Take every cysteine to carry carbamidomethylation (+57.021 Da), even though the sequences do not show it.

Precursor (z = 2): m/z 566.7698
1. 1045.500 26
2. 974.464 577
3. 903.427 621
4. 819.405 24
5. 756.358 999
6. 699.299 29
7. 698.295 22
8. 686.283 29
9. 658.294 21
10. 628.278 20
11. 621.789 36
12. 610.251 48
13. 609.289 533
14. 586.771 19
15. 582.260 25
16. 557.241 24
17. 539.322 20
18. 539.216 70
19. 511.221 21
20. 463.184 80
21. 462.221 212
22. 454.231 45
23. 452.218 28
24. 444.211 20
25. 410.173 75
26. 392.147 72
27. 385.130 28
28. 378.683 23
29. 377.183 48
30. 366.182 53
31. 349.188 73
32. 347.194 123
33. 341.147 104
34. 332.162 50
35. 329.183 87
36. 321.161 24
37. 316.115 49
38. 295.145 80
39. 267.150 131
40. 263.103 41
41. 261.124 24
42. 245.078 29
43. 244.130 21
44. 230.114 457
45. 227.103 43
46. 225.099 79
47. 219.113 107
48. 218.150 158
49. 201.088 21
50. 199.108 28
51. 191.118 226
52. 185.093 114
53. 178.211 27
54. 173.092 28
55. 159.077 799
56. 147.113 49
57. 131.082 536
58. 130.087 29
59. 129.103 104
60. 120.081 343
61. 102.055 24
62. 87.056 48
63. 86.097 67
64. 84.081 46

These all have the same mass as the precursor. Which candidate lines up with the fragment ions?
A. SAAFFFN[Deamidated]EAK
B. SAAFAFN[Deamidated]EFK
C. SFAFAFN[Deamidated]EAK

Answer: A

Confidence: 99%
Fragment matches:
ion	m/z
immonium K-NH3	84.081
immonium E	102.055
immonium F	120.081
y1-H2O	129.103
y1-NH3	130.087
a2	131.082
y1	147.113
b2	159.077
int. EA-CO	173.092
int. AF-CO	191.118
int. EA	201.088
y2	218.150
int. AF	219.113
b3	230.114
int. N[Deamidated]E	245.078
int. FN[Deamidated]	263.103
int. FF-CO	267.150
int. FF	295.145
int. N[Deamidated]EA	316.115
y3-H2O	329.183
y3	347.194
a4	349.188
int. AFF	366.182
b4	377.183
y6++	378.683
int. FN[Deamidated]E	392.147
int. FFN[Deamidated]	410.173
y4-H2O	444.211
y7++	452.218
y4	462.221
int. FN[Deamidated]EA	463.184
int. FFN[Deamidated]E	539.216
int. FFFN[Deamidated]	557.241
y5	609.289
y6	756.358
y7	903.427
y8	974.464
y9	1045.500